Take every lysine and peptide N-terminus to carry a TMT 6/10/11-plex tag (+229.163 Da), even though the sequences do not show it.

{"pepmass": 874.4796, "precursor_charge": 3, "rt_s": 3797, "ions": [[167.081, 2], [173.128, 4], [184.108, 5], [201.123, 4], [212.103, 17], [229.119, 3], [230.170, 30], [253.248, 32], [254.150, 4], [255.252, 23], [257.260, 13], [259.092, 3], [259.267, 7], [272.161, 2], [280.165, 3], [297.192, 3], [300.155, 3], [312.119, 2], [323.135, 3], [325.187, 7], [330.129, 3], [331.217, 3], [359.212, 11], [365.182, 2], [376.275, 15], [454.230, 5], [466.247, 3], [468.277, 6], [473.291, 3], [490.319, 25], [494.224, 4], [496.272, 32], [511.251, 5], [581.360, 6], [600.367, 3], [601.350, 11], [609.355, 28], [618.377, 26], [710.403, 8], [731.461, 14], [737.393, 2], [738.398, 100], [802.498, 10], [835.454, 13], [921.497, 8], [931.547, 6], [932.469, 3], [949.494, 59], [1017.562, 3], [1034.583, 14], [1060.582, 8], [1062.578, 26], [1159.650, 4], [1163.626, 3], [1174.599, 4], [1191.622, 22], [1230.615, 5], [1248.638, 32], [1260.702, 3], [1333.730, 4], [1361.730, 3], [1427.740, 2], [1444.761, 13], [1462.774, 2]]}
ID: EHLEPNLEGLTVEEAIQNK, 0.99
Mods: only the fixed ones; Chemical formula: C109[13C]8H191N27[15N]2O38; Error: +2.1 ppm; Bonds covered: 18 of 18; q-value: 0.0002; Measured neutral mass: 2620.417 Da; Residues whose order the peaks leave open: none
Fragment matches: 738.398 = b4, 949.494 = b6, 496.272 = b2, 1248.638 = b9, 230.170 = cleaved tag, 609.355 = b3, 618.377 = y3, 1062.578 = b7, 490.319 = y2, 1191.622 = b8, 212.103 = int(PN), 376.275 = y1, 731.461 = y4, 1034.583 = a7, 1444.761 = b11-H2O, 835.454 = b5, 359.212 = b1, 601.350 = y3-NH3, 802.498 = y5, 1060.582 = y7, 710.403 = a4, 921.497 = a6, 325.187 = int(PNL), 931.547 = y6, 468.277 = a2, 581.360 = a3, 511.251 = int(PNLEG), 454.230 = int(LEPN), 184.108 = int(PN-CO), 173.128 = int(TV-CO), 201.123 = int(TV), 1333.730 = a10, 254.150 = int(GLT-H2O), 1159.650 = y8, 1174.599 = b8-NH3, 473.291 = y2-NH3, 259.092 = int(EE), 1163.626 = a8, 1361.730 = b10, 1260.702 = y9, 330.129 = int(EEA), 331.217 = a1, 229.119 = int(VE), 600.367 = y3-H2O, 300.155 = int(LEG), 932.469 = b6-NH3, 466.247 = b6-H2O²⁺, 272.161 = int(GLT), 1462.774 = b11, 312.119 = int(EEA-H2O)

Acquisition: The sample was sourced from Lathyrus oleraceus subsp. oleraceus. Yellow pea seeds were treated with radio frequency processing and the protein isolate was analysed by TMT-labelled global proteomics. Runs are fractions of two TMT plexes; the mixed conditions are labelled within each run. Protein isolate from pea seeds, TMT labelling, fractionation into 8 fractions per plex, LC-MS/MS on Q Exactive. Recorded for this sample: material: seed protein isolate. The digestion used trypsin. Analysis was carried out on Q Exactive.